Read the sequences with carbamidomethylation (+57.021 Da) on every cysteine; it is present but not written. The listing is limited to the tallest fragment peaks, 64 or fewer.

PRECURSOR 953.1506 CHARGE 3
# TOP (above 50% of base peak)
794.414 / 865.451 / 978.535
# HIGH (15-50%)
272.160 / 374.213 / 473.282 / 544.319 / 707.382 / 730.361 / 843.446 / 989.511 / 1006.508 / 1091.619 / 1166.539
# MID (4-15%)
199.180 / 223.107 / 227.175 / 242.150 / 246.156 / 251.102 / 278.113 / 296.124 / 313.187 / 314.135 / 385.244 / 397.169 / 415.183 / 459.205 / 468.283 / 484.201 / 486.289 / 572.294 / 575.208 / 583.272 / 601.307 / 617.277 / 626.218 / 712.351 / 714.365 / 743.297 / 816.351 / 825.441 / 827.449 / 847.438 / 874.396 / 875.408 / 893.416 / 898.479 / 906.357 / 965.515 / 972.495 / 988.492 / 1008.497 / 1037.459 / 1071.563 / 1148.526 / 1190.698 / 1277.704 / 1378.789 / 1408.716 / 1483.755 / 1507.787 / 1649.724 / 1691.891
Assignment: SAILTDEIYCPSETSVLLASYAVQAR, probability 99%
Modifications: only the fixed ones
Chemical formula: C125H201N31O43S
Theoretical neutral mass: 2856.4215 Da
Precursor error: +3.0 ppm
Backbone bonds with an ion: 16 of 25
Measured neutral mass: 2856.430 Da
Residues whose order the peaks leave open: S1-I3, D6-E7, P11-V16, A25-R26
Peak labels: 246.156 [y2]; 374.213 [y3]; 473.282 [y4]; 544.319 [y5]; 707.382 [y6]; 794.414 [y7]; 865.451 [y8]; 978.535 [y9]; 1091.619 [y10]; 1691.891 [y16]; 272.160 [b3]; 385.244 [b4]; 486.289 [b5]; 730.361 [b7]; 843.446 [b8]; 1006.508 [b9]; 1166.539 [b10]; 847.438 [y8-18]; 468.283 [b5-18]; 712.351 [b7-18]; 825.441 [b8-18]; 988.492 [b9-18]; 1148.526 [b10-18]; 1649.724 [b15-18]; 199.180 [internal IL-28]; 223.107 [internal SY-28]; 227.175 [internal IL]; 251.102 [internal SY]; 296.124 [internal PSE-18]; 314.135 [internal PSE]; 415.183 [internal PSET]; 459.205 [internal LTDE]

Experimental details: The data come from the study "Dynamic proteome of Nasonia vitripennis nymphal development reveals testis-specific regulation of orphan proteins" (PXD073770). This one is from Nasonia vitripennis. Protease: trypsin. Analysis was carried out on Q Exactive HF.